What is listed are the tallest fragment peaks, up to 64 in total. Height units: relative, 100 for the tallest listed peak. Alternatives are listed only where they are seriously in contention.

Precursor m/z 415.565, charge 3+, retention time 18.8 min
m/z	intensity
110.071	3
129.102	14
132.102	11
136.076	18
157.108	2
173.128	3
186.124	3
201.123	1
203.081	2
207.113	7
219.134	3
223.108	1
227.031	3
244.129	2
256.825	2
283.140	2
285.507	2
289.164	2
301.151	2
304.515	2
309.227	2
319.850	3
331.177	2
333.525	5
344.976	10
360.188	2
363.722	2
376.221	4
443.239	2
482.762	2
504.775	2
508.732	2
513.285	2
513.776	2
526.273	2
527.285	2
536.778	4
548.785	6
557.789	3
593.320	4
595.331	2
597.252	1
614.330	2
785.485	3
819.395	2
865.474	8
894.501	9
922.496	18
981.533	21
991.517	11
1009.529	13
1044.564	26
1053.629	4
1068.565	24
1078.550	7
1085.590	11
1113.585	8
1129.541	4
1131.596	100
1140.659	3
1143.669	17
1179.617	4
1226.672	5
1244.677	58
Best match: RRLGERNGSSL (prob. 0.90)
Modified residues: none | Molecular formula: C49H89N21O17 | Monoisotopic mass: 1243.6745 Da | Intensity explained: 30% | Backbone bonds with an ion: 4 of 10 | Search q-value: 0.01 | Species: Homo sapiens | Order taken from the database: G4-S9
Interpreted peaks: 132.102 [y1+] | 157.108 [b2++] | 201.123 [y2-H2O+] | 219.134 [y2+] | 376.221 [b6-NH3++] | 504.775 [b9-H2O++] | 513.776 [b9++] | 548.785 [b10-NH3++] | 595.331 [b5-NH3+] | 819.395 [y8+] | 865.474 [b7-NH3+] | 922.496 [b8-NH3+] | 1009.529 [b9-NH3+] | 1085.590 [a10+] | 1113.585 [b10+] | 1244.677 [precursor+]

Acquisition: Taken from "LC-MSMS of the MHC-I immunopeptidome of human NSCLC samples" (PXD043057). The sample originates from Homo sapiens. Sample conditions: material: lung tumor tissue; clinical group: non-small cell lung carcinoma; extract: MHC class I immunoprecipitation (W6/32), eluted peptides. No protease was added before measurement. These spectra were measured on orbitrap.